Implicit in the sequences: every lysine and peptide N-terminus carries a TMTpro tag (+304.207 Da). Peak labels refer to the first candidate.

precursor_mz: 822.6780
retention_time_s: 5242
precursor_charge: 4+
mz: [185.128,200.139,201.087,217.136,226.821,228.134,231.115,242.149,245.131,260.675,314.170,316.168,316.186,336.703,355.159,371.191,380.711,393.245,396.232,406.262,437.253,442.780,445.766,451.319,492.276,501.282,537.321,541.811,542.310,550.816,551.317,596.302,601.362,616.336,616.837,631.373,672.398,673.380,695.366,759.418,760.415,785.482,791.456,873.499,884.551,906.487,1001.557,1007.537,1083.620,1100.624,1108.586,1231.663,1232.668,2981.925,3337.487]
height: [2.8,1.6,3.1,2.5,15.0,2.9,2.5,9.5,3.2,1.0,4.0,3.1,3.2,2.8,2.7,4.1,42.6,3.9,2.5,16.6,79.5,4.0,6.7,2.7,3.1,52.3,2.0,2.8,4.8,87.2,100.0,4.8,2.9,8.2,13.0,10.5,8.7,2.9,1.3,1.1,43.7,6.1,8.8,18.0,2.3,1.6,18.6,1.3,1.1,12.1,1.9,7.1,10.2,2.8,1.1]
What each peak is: 451.319 y1 +K | 791.456 y4 +PNE | 396.232 y4++ | 906.487 y5 +D | 1007.537 y6 +T | 1108.586 y7 +T | 601.362 b4 | 672.398 b5 +A | 785.482 b6 +L | 884.551 b7 +V
Shortlist: {"GPAAALVQAAYYDDVDAALTTDPNEK": "strong, 90%"}
Modified residues: only the fixed ones | Monoisotopic mass: 3286.6854 Da | Matched intensity: 6% | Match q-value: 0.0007 | Protein: PLD phosphodiesterase domain-containing protein (Bd3603, Q6MHE6) | Residues: 405-430

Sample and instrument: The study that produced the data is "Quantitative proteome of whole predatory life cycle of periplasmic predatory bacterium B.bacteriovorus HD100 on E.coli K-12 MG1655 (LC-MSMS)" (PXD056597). In terms of species, the sample is from Bdellovibrio bacteriovorus HD100. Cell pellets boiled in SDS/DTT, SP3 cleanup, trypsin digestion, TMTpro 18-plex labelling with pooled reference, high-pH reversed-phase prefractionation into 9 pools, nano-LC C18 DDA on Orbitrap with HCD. Experimental condition: strain: HD100 and K-12 MG1655; material: cell pellet; genotype: wild type; medium: Ca/HEPES buffer. Digested with trypsin. For these measurements the instrument was Orbitrap Fusion Lumos.